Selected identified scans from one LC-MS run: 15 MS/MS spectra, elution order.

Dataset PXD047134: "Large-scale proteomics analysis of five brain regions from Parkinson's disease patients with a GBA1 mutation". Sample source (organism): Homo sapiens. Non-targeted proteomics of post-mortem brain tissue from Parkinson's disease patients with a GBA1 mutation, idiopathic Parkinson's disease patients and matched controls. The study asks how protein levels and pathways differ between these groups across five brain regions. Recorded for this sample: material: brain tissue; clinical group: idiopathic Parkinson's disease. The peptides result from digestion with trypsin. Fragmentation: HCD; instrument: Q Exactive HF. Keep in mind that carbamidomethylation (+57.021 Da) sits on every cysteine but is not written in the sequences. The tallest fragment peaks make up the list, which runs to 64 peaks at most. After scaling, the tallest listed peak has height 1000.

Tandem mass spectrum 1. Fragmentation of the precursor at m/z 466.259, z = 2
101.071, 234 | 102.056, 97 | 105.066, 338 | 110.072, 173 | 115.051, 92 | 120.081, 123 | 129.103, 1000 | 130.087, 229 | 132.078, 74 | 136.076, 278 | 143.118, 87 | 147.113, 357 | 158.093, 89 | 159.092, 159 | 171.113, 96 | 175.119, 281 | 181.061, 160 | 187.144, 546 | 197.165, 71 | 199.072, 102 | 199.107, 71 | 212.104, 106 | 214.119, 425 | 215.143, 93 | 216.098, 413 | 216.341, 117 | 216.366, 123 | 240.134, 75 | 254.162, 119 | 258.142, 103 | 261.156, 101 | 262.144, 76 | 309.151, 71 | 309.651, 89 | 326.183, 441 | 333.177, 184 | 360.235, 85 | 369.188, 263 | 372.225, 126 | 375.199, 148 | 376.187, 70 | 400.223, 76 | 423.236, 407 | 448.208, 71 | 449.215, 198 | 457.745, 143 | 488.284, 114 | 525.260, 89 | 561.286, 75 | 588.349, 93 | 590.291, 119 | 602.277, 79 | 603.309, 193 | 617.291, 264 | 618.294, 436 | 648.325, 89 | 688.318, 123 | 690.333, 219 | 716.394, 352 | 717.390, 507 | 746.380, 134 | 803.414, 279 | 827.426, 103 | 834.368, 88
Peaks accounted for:
- y1+ +K, 147.113
- y3+ +GE, 333.177
- y4+ +D, 448.208
- y5+ +L, 561.286
- y6+ +E, 690.333
- y7+ +L, 803.414
- y1-H2O+, 129.103
- y1-NH3+, 130.087
- y2-H2O+, 258.142
- prec-NH3++, 457.745
- imm. E, 102.056
Best match: KLELDGEK (confidence 90%)
Modifications: none
Bond coverage: 6 of 7
From protein: Beta-adducin (ADD2, P35612)

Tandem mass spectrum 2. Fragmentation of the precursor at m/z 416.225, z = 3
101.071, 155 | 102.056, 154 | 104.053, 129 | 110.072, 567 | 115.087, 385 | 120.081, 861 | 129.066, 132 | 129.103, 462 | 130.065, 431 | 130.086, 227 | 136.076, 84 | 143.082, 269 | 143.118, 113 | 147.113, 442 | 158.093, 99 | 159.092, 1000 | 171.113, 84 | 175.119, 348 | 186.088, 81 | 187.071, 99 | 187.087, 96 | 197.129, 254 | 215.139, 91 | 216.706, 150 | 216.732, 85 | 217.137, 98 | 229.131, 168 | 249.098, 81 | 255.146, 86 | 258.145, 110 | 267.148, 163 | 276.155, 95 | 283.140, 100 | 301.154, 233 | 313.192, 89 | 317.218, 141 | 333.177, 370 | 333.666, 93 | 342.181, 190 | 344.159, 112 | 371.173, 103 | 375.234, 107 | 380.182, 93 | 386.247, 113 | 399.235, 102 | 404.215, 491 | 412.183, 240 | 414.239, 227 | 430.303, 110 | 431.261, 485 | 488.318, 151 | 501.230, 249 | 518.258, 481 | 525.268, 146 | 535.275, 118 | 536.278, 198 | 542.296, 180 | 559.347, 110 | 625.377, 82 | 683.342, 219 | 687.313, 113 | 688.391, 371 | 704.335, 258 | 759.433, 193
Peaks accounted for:
- y1+ +R, 175.119
- y3+ +IS, 375.234
- y4+ +L, 488.318
- y5+ +H, 625.377
- y5++, 313.192
- b7++, 380.182
- y1-NH3+, 158.093
- b2-NH3+, 249.098
- b7-H2O++, 371.173
- a1+, 101.071
- imm. H, 110.072
Best match: QHADAVHLISR (confidence 90%)
Modifications: none
Bond coverage: 4 of 10
From protein: Disintegrin and metalloproteinase domain-containing protein 23 (ADAM23, O75077)
Probably co-isolated: KGDLQWNAGEK (3+), giving y1+ 147.113, y2+ 276.155, y3+ 333.177, y4+ 404.215, y5+ 518.258, b5+ 542.296, y6+ 704.335

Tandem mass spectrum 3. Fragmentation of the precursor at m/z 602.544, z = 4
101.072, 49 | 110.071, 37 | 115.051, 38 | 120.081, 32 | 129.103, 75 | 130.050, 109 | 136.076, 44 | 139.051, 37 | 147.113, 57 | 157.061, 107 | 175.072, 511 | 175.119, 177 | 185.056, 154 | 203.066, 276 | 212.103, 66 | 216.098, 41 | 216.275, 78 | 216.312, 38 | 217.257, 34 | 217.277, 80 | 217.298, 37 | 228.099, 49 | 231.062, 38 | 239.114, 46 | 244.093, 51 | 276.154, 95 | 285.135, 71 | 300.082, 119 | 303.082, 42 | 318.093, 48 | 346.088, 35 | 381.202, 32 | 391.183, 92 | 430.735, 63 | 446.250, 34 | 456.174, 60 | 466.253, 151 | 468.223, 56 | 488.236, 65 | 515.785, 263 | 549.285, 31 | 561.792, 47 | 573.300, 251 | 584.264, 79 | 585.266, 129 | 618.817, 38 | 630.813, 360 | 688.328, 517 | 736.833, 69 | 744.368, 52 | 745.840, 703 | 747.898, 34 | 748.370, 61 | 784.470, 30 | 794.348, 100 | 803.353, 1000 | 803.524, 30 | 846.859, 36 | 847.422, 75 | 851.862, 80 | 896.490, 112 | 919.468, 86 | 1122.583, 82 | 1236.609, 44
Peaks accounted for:
- y1+ +K, 147.113
- y5+, 549.285
- y8+ +PLH, 896.490
- y10+ +PE, 1122.583
- y10++, 561.792
- y11+ +N, 1236.609
- y11++, 618.817
- b2+ +TH, 239.114
- b5+ +SAA, 468.223
- y1-H2O+, 129.103
- imm. Q, 101.072
- imm. H, 110.071
Best match: THSAASSSQGASVNPEPLHSSLDK (confidence 90%)
Modifications: none
Bond coverage: 7 of 23
From protein: Hamartin (TSC1, Q92574)

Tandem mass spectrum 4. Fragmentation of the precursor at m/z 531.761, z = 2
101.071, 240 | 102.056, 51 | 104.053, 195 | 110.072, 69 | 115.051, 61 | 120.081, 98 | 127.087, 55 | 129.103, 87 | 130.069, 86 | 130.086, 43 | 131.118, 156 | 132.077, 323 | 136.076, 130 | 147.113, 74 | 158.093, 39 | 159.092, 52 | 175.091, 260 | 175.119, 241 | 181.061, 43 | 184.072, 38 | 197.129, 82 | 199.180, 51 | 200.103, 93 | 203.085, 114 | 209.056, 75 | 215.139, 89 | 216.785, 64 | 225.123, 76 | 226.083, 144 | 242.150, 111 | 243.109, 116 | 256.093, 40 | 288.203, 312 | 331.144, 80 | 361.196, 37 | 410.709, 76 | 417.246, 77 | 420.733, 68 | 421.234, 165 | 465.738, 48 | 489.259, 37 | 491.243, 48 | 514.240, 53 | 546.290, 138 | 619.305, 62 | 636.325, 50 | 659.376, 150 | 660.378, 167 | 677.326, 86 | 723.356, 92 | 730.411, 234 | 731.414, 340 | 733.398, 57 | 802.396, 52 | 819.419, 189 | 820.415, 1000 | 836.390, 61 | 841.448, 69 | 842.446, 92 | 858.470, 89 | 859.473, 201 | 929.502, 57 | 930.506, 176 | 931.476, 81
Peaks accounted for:
- y1+ +R, 175.119
- y2+ +W, 361.196
- y3+ +Q, 489.259
- y4+ +F, 636.325
- y5+ +S, 723.356
- y6+ +P, 820.415
- y6++, 410.709
- b2+ +NQ, 243.109
- y1-NH3+, 158.093
- y4-NH3+, 619.305
- y6-H2O+, 802.396
- y7-H2O++, 465.738
- b2-NH3+, 226.083
- imm. Q, 101.071
- imm. F, 120.081
- imm. W, 159.092
Best match: NQPSFQWR (confidence 99%)
Modifications: none
Bond coverage: 6 of 7
From protein: Dual specificity calcium/calmodulin-dependent 3',5'-cyclic nucleotide phosphodiesterase 1B (PDE1B, Q01064)

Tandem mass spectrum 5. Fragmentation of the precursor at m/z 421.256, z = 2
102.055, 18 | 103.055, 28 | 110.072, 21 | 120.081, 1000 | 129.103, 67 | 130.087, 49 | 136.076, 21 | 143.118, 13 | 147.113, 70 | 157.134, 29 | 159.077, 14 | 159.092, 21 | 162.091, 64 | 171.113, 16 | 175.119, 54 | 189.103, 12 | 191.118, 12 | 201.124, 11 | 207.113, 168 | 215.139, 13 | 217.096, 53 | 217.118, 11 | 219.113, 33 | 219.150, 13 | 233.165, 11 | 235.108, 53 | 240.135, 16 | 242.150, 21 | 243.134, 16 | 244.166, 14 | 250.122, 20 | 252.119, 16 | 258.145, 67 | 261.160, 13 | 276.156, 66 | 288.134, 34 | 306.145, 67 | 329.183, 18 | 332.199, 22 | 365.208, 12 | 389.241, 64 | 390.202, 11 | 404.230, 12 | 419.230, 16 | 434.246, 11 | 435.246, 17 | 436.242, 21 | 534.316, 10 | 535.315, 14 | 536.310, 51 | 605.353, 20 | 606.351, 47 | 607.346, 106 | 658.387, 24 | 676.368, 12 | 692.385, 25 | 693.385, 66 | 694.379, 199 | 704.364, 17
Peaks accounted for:
- y1+ +K, 147.113
- y2+ +E, 276.156
- y3+ +L, 389.241
- b2+ +IE, 243.134
- y1-H2O+, 129.103
- y1-NH3+, 130.087
- y2-H2O+, 258.145
- a2+, 215.139
- imm. E, 102.055
Best match: IEIPLEK (confidence 90%)
Modifications: none
Bond coverage: 4 of 6
From protein: Frizzled-3 (FZD3, Q9NPG1)
Probably co-isolated: FSAFLEK (2+), giving b2+ 235.108, b3+ 306.145, y4+ 536.310, y5+ 607.346, y6+ 694.379

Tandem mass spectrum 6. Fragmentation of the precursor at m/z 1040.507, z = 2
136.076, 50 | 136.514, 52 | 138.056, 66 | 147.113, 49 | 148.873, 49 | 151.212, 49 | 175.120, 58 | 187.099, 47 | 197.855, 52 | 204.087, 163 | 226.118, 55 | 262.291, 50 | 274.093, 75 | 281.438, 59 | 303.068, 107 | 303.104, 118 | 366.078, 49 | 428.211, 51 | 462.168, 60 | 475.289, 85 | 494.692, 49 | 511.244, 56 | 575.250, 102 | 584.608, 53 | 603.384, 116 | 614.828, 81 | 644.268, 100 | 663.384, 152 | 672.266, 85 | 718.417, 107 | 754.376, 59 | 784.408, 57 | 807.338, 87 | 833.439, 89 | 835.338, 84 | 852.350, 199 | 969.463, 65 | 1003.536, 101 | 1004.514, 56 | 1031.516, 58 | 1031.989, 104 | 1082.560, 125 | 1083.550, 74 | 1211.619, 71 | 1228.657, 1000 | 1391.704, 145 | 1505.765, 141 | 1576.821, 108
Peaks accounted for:
- y1+ +K, 147.113
- y4+ +TNI, 475.289
- y5+ +K, 603.384
- y6+ +D, 718.417
- y7+ +D, 833.439
- y9+ +GL, 1003.536
- y11+ +PQ, 1228.657
- y11++, 614.828
- y13+ +NY, 1505.765
- b6+, 575.250
- b8+ +NY, 852.350
- y11-NH3+, 1211.619
- b7-NH3+, 672.266
- b8-NH3+, 835.338
- prec-NH3++, 1031.989
- internal PQ, 226.118
- imm. Y, 136.076
Best match: LGDSMANYPQGLDDKTNIK (confidence 99%)
Modifications: none
Bond coverage: 8 of 18
From protein: Neuritin (NRN1, Q9NPD7)

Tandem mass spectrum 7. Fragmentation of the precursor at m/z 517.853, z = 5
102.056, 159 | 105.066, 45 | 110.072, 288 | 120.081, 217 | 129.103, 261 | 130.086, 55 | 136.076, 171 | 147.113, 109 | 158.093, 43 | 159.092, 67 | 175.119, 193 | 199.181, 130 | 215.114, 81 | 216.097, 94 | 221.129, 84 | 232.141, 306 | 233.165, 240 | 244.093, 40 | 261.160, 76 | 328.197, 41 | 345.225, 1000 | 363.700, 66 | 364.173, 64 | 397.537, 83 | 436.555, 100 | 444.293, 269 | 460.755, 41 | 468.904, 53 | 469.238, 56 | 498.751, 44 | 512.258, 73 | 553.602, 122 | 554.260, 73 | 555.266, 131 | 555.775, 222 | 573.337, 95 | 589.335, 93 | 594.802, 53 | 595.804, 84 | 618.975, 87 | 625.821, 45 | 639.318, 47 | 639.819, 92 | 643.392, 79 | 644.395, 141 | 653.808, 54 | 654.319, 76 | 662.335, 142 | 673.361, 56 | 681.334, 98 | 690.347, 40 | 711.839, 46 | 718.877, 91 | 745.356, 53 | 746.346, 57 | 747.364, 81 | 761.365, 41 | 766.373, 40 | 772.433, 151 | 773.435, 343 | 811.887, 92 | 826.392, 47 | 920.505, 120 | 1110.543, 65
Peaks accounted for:
- y1+ +R, 175.119
- y7+++, 261.160
- y12++, 654.319
- y12+++, 436.555
- y13++ +D, 711.839
- y14++ +V, 761.365
- y15+++ +H, 553.602
- y17+++ +PV, 618.975
- b2+ +SQ, 216.097
- b11++, 639.819
- y1-NH3+, 158.093
- imm. E, 102.056
- imm. H, 110.072
Best match: SQECLIPVHVDGDGHCLVHAVSR (confidence 90%)
Modifications: only the fixed ones
Bond coverage: 8 of 22
From protein: Deubiquitinating protein VCPIP1 (VCPIP1, Q96JH7)

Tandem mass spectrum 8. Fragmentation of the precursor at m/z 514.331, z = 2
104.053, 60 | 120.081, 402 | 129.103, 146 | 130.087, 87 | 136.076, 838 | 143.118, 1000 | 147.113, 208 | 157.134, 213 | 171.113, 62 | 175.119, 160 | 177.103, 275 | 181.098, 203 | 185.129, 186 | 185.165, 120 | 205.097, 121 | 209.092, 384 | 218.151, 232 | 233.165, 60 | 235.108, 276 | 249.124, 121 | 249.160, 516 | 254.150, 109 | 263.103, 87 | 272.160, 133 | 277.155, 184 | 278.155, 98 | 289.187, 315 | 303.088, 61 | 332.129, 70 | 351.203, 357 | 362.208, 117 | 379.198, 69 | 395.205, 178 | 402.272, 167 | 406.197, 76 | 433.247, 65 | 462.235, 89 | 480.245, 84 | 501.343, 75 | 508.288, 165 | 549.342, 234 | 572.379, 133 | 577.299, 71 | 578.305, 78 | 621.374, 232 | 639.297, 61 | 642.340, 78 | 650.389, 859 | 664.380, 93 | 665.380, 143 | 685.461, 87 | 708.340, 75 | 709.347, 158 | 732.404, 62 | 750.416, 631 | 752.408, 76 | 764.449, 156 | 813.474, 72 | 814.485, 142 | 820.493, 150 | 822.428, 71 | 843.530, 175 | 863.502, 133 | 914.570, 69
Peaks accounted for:
- y1+ +K, 147.113
- y2+ +A, 218.151
- y5+ +GLI, 501.343
- y6+ +A, 572.379
- y7+ +L, 685.461
- y9+ +SA, 843.530
- y10+ +A, 914.570
- b2+ +LA, 185.129
- b3+ +S, 272.160
- y1-H2O+, 129.103
- y1-NH3+, 130.087
- b3-H2O+, 254.150
- a2+, 157.134
Best match: LASALAGLIAK (confidence 90%)
Modifications: none
Bond coverage: 8 of 10
From protein: Dystonin (DST, Q03001)

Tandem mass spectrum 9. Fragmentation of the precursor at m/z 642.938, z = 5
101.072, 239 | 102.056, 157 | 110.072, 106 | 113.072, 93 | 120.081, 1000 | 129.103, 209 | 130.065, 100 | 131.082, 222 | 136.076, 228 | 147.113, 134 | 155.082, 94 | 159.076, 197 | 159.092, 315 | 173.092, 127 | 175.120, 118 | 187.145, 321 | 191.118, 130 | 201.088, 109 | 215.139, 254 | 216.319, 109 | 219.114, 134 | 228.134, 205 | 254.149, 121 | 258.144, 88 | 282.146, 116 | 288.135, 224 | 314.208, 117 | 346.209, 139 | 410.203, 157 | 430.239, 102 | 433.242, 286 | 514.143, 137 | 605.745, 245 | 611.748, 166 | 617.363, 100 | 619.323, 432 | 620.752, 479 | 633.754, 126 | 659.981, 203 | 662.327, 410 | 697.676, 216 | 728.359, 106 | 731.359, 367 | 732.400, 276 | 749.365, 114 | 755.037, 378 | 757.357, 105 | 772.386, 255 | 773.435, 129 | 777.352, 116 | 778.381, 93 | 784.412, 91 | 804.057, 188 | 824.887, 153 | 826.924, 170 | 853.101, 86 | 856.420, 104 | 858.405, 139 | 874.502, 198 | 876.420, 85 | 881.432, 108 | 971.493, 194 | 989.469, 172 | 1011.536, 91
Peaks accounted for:
- y1+ +K, 147.113
- y3+ +AQ, 346.209
- y4+ +S, 433.242
- y5+ +W, 619.323
- y6+ +L, 732.400
- y18++, 1011.536
- y22+++, 853.101
- b2+ +EA, 201.088
- b21+++, 784.412
- y1-H2O+, 129.103
- y2-NH3+, 258.144
- y8-H2O+, 971.493
- b3-H2O+, 282.146
- b4-H2O+, 410.203
- b8-NH3+, 881.432
- a1+, 102.056
- a2+, 173.092
- internal PGV, 254.149
- imm. Q, 101.072
- imm. H, 110.072
- imm. Y, 136.076
- imm. W, 159.092
Best match: EAVQLLEDYKHGTLRPGVTNEQLWSAQK (confidence 90%)
Modifications: none
Bond coverage: 9 of 27
From protein: Sideroflexin-5 (SFXN5, Q8TD22)

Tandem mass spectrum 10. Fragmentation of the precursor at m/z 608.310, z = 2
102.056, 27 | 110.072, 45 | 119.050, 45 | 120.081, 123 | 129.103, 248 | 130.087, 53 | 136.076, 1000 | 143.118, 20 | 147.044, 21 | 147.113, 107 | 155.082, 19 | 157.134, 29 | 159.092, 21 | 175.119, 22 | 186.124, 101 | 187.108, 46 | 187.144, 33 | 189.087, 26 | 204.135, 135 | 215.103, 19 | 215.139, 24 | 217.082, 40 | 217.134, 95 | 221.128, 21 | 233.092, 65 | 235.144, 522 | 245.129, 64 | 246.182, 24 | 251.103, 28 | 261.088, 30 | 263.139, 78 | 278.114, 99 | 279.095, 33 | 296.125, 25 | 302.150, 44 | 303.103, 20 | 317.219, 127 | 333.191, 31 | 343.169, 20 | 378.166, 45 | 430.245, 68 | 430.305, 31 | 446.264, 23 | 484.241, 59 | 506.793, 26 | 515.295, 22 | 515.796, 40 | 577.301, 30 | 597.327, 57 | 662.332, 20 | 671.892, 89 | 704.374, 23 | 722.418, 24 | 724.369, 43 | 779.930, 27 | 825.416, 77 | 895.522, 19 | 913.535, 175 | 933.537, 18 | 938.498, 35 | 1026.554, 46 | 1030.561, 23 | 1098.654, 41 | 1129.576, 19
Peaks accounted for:
- y1+ +K, 147.113
- y4+ +GLE, 446.264
- y5+ +M, 577.301
- y6+ +F, 724.369
- y7+ +T, 825.416
- y8+ +I, 938.498
- b2+ +YN, 278.114
- y1-H2O+, 129.103
- y1-NH3+, 130.087
- b2-NH3+, 261.088
- internal MGL, 302.150
- imm. E, 102.056
- imm. F, 120.081
- imm. Y, 136.076
Best match: YNITFMGLEK (confidence 99%)
Modifications: none
Bond coverage: 6 of 9
From protein: Histone deacetylase 11 (HDAC11, Q96DB2)
Probably co-isolated: YVDTPFGKPSDALILGK (3+), giving y2+ 204.135, b2+ 263.139, y3+ 317.219, b3+ 378.166, y4+ 430.305, y9+ 913.535, y11+ 1098.654

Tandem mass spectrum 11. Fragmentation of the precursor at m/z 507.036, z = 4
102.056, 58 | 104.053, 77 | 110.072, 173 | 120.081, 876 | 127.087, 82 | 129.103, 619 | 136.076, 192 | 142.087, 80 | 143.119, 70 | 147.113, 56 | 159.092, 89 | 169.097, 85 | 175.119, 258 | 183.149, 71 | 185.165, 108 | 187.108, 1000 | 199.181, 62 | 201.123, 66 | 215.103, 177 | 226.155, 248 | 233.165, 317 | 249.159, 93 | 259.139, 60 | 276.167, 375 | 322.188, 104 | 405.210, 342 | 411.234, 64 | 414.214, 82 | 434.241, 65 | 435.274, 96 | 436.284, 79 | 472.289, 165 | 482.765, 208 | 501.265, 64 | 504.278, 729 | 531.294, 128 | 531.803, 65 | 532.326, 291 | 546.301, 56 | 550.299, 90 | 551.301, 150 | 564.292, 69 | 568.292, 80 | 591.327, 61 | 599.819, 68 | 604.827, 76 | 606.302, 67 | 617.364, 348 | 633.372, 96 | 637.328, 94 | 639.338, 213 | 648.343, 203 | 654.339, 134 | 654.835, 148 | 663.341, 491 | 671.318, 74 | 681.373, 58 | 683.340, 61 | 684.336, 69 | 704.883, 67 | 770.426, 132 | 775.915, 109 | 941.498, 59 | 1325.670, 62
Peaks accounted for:
- y1+ +R, 175.119
- y2+ +T, 276.167
- y3+ +E, 405.210
- y4+ +V, 504.278
- y5+ +I, 617.364
- b3+ +IYH, 414.214
- b6+ +KLD, 770.426
- b7++ +P, 434.241
- b8++ +P, 482.765
- b9++ +P, 531.294
- b10++ +F, 604.827
- b11++ +S, 648.343
- b12++ +L, 704.883
- b11-H2O++, 639.338
- a2+, 249.159
- internal SL, 201.123
- imm. E, 102.056
- imm. H, 110.072
- imm. F, 120.081
- imm. Y, 136.076
Best match: IYHKLDPPPFSLIVETR (confidence 99%)
Modifications: none
Bond coverage: 12 of 16
From protein: Synaptojanin-1 (SYNJ1, O43426)

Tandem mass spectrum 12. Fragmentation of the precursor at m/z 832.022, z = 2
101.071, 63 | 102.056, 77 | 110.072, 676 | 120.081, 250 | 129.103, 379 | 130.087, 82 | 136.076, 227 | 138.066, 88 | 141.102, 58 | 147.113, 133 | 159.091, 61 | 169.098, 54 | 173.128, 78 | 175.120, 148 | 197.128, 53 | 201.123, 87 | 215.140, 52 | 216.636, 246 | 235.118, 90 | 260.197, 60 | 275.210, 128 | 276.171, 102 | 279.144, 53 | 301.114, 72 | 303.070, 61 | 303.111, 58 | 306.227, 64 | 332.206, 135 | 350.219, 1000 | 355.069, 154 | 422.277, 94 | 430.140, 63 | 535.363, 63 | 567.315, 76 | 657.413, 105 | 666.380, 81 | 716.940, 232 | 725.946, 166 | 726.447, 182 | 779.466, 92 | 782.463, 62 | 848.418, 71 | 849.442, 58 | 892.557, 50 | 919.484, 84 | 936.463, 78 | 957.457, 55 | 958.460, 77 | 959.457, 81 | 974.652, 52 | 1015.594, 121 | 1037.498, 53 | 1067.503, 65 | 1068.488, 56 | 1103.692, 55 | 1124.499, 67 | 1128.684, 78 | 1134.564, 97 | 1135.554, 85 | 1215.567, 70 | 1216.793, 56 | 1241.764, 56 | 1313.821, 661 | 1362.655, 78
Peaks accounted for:
- y1+ +K, 147.113
- y2+ +K, 275.210
- y3+ +F, 422.277
- y4+ +I, 535.363
- y9+, 974.652
- y10+ +E, 1103.692
- y12+ +PL, 1313.821
- y12++, 657.413
- y13++ +H, 725.946
- b3+ +VLH, 350.219
- b10+, 1015.594
- b11+ +I, 1128.684
- b12+ +I, 1241.764
- y1-H2O+, 129.103
- y1-NH3+, 130.087
- y13-H2O++, 716.940
- b3-H2O+, 332.206
- internal HP, 235.118
- internal FK, 276.171
- internal PLEGAV, 567.315
- imm. E, 102.056
- imm. H, 110.072
- imm. F, 120.081
- y13++ isotope, 726.447
Best match: VLHPLEGAVVIIFKK (confidence 99%)
Modifications: none
Bond coverage: 9 of 14
From protein: CD166 antigen (ALCAM, Q13740)

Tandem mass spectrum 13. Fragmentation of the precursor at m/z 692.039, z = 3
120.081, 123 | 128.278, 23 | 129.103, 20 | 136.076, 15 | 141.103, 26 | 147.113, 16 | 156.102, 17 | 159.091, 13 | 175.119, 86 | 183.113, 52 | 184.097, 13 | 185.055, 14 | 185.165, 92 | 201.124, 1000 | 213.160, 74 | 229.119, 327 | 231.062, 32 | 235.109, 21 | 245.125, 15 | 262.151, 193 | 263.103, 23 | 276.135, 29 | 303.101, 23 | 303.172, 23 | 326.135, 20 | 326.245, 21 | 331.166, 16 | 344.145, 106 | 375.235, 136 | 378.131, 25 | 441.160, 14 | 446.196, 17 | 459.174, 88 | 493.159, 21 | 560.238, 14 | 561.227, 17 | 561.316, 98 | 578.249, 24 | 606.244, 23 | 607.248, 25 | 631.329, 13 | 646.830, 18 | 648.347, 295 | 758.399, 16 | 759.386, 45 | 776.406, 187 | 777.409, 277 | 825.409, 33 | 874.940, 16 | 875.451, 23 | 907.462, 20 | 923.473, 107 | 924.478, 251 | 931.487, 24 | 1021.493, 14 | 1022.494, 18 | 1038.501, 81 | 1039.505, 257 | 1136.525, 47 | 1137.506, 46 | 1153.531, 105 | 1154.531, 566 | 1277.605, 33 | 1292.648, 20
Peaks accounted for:
- y1+ +K, 147.113
- y10+, 1292.648
- y10++, 646.830
- y13++ +IDE, 825.409
- y14++ +V, 874.940
- y15++ +L, 931.487
- b2+ +VL, 213.160
- b3+ +L, 326.245
- y1-H2O+, 129.103
- a2+, 185.165
- imm. F, 120.081
- imm. Y, 136.076
- imm. W, 159.091
Best match: VLLVIDEPHTDWAKYFK (confidence 90%)
Modifications: none
Bond coverage: 5 of 16
From protein: Synapsin-1 (SYN1, P17600)
Probably co-isolated: DLDDFQSWLSR (2+), giving y1+ 175.119, b2+ 229.119, y2+ 262.151, b3+ 344.145, y3+ 375.235, b4+ 459.174, y4+ 561.316, b5+ 606.244, y5+ 648.347, y6+ 776.406, y7+ 923.473, y8+ 1038.501, y9+ 1153.531

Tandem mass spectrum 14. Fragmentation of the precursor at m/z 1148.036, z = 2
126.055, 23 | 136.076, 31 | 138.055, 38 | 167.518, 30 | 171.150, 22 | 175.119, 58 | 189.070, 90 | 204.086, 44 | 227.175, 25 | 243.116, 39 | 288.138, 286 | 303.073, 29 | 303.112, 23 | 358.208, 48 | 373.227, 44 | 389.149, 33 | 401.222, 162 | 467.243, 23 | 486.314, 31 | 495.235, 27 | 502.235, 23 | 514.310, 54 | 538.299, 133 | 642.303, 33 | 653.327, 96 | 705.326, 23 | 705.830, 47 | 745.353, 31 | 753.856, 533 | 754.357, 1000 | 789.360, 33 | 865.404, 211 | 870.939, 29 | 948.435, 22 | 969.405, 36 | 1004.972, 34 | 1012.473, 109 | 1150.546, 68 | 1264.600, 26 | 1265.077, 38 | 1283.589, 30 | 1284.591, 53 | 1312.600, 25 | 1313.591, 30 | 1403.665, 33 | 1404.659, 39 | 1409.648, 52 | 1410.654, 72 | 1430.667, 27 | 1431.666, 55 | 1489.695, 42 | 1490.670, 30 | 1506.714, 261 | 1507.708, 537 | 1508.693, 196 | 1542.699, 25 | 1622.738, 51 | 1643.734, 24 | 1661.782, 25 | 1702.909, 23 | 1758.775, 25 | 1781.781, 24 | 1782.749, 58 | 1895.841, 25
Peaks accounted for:
- y1+ +R, 175.119
- y4+ +LSY, 538.299
- y5+ +D, 653.327
- y7+ +PD, 865.404
- y8+ +F, 1012.473
- y10+ +YH, 1312.600
- y11+ +P, 1409.648
- y11++, 705.326
- y12+ +P, 1506.714
- y12++, 753.856
- y14+ +CD, 1781.781
- b2+ +GM, 189.070
- b3+ +V, 288.138
- b4+ +L, 401.222
- b5+ +L, 514.310
- b7+ +CD, 789.360
- b11+, 1283.589
- b11++, 642.303
- b12+ +F, 1430.667
- y12-NH3+, 1489.695
- y12-NH3++, 745.353
- a4+, 373.227
- a5+, 486.314
- internal LL, 227.175
- internal LCD, 389.149
- internal PPYH, 495.235
- internal LLCD, 502.235
- imm. Y, 136.076
- y11+ isotope, 1410.654
Best match: GMVLLCDPPYHFPDDLSYR (confidence 99%)
Modifications: only the fixed ones
Bond coverage: 12 of 18
From protein: Contactin-1 (CNTN1, Q12860)

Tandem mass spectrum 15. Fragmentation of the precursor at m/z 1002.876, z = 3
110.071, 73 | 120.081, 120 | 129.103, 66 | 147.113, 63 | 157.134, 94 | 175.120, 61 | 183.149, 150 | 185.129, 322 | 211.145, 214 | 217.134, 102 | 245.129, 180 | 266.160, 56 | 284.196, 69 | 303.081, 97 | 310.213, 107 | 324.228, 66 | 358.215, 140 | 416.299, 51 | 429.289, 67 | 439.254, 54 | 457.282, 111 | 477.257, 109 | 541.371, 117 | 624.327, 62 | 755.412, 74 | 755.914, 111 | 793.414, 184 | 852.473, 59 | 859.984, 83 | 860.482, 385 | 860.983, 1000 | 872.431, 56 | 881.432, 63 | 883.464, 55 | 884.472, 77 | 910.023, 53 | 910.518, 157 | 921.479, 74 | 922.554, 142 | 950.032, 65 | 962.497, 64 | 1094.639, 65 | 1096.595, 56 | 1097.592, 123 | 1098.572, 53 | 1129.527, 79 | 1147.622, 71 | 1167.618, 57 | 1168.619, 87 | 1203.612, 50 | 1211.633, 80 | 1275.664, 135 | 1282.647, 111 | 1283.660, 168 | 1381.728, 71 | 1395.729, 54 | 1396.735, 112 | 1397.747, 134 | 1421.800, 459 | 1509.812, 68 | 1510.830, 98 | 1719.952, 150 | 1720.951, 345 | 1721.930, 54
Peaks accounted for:
- y1+ +K, 147.113
- y5+, 541.371
- y8+ +PHF, 922.554
- y10+ +TA, 1094.639
- y13+ +PMV, 1421.800
- y19++, 1096.595
- y22++ +EQT, 1275.664
- b2+ +FP, 245.129
- b3+ +L, 358.215
- b4+ +V, 457.282
- b8+, 962.497
- b13++, 793.414
- y1-H2O+, 129.103
- a2+, 217.134
- a4+, 429.289
- internal PLV, 310.213
- internal PLVE, 439.254
- internal PNHK, 477.257
- imm. H, 110.071
- imm. F, 120.081
Best match: FPLVEQTFFPNHKPMVTAPHFPVVVK (confidence 90%)
Modifications: none
Bond coverage: 10 of 25
From protein: Synapsin-3 (SYN3, O14994)